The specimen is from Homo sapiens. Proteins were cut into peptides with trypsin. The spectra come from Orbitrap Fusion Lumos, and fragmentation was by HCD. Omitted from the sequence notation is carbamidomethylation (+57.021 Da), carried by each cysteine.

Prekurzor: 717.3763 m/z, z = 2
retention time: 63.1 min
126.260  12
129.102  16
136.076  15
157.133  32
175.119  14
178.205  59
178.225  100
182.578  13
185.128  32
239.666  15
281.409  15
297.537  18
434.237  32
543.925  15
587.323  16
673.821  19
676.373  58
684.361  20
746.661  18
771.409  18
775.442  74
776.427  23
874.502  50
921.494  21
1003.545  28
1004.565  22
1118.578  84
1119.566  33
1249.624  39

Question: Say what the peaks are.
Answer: y1 = 175.12, y4 = 434.24, y5 = 676.37, y6 = 775.44, y7 = 874.50, y8 = 1003.55, y9 = 1118.58, y10 = 1249.62, b2 = 185.13, a2 = 157.13

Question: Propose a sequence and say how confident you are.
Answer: ALMDEVVK[GG]ATSR (prob. 99%)

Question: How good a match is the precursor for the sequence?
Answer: m/z calculated: 717.3745. Resulting error: +2.5 ppm.